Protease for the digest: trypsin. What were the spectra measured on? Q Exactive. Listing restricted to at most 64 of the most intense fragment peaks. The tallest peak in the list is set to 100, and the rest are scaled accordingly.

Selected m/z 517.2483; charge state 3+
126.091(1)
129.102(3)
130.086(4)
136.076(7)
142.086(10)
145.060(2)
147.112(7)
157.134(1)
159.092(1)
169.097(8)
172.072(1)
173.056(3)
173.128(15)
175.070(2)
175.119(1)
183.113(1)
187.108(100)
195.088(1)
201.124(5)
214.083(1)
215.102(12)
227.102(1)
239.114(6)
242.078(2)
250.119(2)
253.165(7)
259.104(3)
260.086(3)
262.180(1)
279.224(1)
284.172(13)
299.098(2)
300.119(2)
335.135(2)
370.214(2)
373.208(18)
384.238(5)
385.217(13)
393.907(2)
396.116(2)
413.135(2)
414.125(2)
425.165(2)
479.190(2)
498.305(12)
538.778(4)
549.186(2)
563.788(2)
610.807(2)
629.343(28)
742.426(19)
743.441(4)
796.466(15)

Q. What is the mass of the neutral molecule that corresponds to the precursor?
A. 1548.723 Da, the result of (m/z minus 1.00728) times 3.

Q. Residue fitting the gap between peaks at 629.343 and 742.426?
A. Observed difference: 113.083. Matching residue: leucine or isoleucine (L/I). Residue mass: 113.084.

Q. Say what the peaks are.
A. 147.11 y1, 284.17 y2, 385.22 y3, 498.31 y4, 629.34 y5, 742.43 y6, 538.78 y9^2, 610.81 y11^2, 215.10 b2, 129.10 y1-18, 130.09 y1-17, 187.11 a2, 145.06 GS internal, 172.07 GN internal, 173.06 DG internal, 239.11 TH internal, 242.08 DGS-18 internal, 259.10 SGN internal, 260.09 DGS internal, 335.14 GNY internal, 136.08 immonium Y

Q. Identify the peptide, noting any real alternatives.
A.
  DVDGSGNYLMLTHK [99%]

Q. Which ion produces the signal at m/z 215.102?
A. It is b2 at m/z 215.102: the first 2 residues (DV), charge 1+.